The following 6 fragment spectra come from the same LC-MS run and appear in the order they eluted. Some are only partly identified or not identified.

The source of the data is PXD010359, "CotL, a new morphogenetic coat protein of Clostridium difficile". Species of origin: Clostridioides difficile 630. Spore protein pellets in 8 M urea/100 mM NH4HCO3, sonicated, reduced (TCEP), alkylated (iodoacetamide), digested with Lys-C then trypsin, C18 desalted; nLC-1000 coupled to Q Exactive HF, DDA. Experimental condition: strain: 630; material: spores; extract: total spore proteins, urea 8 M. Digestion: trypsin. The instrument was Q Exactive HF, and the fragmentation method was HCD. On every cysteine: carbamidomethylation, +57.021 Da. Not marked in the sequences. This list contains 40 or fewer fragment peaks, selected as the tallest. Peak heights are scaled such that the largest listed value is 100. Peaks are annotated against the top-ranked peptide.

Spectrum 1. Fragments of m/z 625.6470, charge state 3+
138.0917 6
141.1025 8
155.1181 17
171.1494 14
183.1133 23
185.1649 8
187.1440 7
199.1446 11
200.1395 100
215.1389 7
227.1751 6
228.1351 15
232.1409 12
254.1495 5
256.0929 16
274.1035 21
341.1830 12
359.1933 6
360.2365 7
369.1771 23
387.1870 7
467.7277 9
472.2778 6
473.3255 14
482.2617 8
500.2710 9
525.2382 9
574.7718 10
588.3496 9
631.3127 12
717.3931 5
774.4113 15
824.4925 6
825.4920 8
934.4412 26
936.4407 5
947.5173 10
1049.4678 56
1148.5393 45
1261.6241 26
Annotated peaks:
mz,ion
200.14,a2
1049.47,y9
1148.54,y10
934.44,y8
1261.62,y11
274.10,internal N(+0.98)GT
256.09,internal N(+0.98)GT-H2O
774.41,y7
228.14,b2
473.33,y4
232.14,y2
631.31,y11++
574.77,y10++
467.73,y8++
525.24,y9++
588.35,y5
387.19,internal LN(+0.98)GT
215.14,internal TI
187.14,internal TI-CO
360.24,y3
359.19,y6++
227.18,internal IL
717.39,y6
Best match: NLN(+0.98)GTILVDCGEDIKGR
Confidence in the match: good, 90%
Formula: C77H131N23O29S
Precursor mass error: -0.6 ppm
From protein: inorganic diphosphatase (ppaC, Q18D73)
Protein positions: 139-155

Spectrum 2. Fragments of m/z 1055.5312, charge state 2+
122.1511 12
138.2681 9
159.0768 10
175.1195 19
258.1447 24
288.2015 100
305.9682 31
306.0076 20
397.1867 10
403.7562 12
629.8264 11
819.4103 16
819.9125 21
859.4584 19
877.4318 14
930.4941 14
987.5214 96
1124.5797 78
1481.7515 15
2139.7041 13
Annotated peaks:
mz,ion
288.20,y2
987.52,y10
1124.58,y11
258.14,b3
819.91,y16++ isotope
175.12,y1
859.46,y8
819.41,y16++
1481.75,y14
930.49,y9
159.08,b2
Best match: SAVVN(+0.98)GVDELHGAAVNATDLR with an M+1 precursor
Confidence in the match: good, 90%
Formula: C88H145N27O33
From protein: UDP-N-acetylglucosamine 1-carboxyvinyltransferase (murA, Q18CL1)
Protein positions: 356-376

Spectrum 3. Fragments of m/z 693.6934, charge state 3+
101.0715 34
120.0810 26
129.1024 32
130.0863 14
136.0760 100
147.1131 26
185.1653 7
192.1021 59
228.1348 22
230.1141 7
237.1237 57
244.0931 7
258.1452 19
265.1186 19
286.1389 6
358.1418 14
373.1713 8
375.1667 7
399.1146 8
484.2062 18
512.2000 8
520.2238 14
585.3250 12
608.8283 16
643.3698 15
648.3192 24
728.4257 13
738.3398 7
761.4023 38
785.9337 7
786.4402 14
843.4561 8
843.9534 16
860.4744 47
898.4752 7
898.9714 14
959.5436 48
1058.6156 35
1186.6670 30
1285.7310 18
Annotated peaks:
mz,ion
136.08,imm Y
237.12,a2
959.54,y8
860.47,y7
761.40,y6
1058.62,y9
101.07,imm Q
129.10,y1-H2O
1186.67,y10
147.11,y1
648.32,y5
228.13,internal VQ
258.15,y2-H2O
265.12,b2
1285.73,y11
843.95,y15++ isotope
643.37,y11++
786.44,y14++ isotope
898.97,y16-NH3++
520.22,y4
130.09,y1-NH3
728.43,y13++
585.33,y10-NH3++
373.17,internal KDE
843.46,y15++
785.93,y14++
898.48,y16-H2O++
230.11,internal TQ
375.17,b3-H2O
244.09,internal QD
286.14,internal N(+0.98)GI
Best match: YTQDN(+0.98)GIVQVVVLKDEEK with an M+1 precursor
Confidence in the match: good, 90%
Formula: C91H148N22O33
From protein: histidine kinase (CD630_26370, Q182X0)
Protein positions: 333-350

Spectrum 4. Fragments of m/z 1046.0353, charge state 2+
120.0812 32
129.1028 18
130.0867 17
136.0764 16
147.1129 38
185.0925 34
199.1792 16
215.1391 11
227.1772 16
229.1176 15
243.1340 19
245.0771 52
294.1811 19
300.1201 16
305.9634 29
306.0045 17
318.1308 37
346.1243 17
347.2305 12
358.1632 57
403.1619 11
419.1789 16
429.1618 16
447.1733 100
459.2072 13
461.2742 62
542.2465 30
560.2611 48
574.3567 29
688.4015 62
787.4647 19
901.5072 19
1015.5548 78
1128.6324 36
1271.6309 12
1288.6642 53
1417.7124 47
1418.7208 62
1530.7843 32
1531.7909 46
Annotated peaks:
mz,ion
447.17,b4
1015.55,y9
688.40,y6
1418.72,y12 isotope
461.27,y4
358.16,internal DEI
1288.66,y11
245.08,internal DE
560.26,b5
1417.71,y12
1531.79,y13 isotope
147.11,y1
318.13,b3
1128.63,y10
185.09,b2-H2O
1530.78,y13
542.25,b5-H2O
574.36,y5
787.46,y7
901.51,y8
243.13,internal EI
129.10,y1-H2O
346.12,internal TDE
130.09,y1-NH3
199.18,internal IL-CO
227.18,internal IL
300.12,b3-H2O
429.16,b4-H2O
419.18,a4
459.21,internal TDEI
347.23,y3
1271.63,y11-NH3
215.14,internal EI-CO
403.16,internal LEC
Best match: TTDEILECINNVNINSIK with an M+1 precursor
Confidence in the match: good, 90%
Formula: C87H148N24O33S
From protein: Peptidase, M16 family (CD630_13200, Q18BI7)
Protein positions: 370-387

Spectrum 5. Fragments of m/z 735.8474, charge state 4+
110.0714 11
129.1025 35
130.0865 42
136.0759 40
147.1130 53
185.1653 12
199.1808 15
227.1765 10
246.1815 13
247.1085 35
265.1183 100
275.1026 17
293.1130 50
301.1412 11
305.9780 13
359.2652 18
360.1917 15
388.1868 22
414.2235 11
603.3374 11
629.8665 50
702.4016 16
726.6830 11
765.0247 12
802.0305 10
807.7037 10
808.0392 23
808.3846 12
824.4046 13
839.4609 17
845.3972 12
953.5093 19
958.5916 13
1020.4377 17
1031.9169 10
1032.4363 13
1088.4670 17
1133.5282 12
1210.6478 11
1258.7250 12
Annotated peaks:
mz,ion
265.12,a2
147.11,y1
293.11,b2
130.09,y1-NH3
136.08,imm Y
129.10,y1-H2O
808.04,y20+++ isotope
388.19,b3-H2O
953.51,y8
359.27,y3
839.46,y7
275.10,b2-H2O
702.40,y6
199.18,internal IL-CO
246.18,y2
845.40,y21+++
603.34,y5
110.07,imm H
807.70,y20+++
227.18,internal IL
Best match: EYILEDDRYNNIDSM(+15.99)VNHVEDLVK with an M+1 precursor
Confidence in the match: fair, 70%
Alternative assignments: EYILEDDRYN(+0.98)NIDSM(+15.99)VNHVEDLVK (speculative, 10%); EYILEDDRYNN(+0.98)IDSM(+15.99)VNHVEDLVK (speculative, 10%)
A deamidated peptide is hard to tell from a heavier isotope of the unmodified one.
From protein: (R)-2-hydroxy-4-methylpentanoate CoA-transferase (hadA, Q5U921)
Protein positions: 267-290

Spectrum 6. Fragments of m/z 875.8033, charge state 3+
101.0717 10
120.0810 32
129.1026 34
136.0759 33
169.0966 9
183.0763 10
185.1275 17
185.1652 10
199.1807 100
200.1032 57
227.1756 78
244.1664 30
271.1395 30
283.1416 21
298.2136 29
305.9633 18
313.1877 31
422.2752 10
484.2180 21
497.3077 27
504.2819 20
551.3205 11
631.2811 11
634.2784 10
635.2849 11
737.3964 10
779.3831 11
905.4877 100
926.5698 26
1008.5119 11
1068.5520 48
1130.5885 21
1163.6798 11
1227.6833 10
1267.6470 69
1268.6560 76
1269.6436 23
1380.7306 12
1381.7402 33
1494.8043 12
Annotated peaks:
mz,ion
905.49,y7
199.18,a2
227.18,b2
1268.66,y10 isotope
1267.65,y10
200.10,internal AQ
1068.55,y8
129.10,y1-H2O
1381.74,y11 isotope
136.08,imm Y
120.08,imm F
313.19,internal LAQ
271.14,internal AQA
298.21,b3
497.31,b5
1130.59,b11
484.22,internal PAWE
185.13,internal LA
1380.73,y11
551.32,y4
101.07,imm Q
422.28,y3
737.40,y5
169.10,internal PA
Best match: LLAQALGANYDLIAQYPAWEFKK with an M+2 precursor
Confidence in the match: firm, 98%
Formula: C125H187N29O33
From protein: Cytosol non-specific dipeptidase (pepD, Q189Q4)
Protein positions: 379-401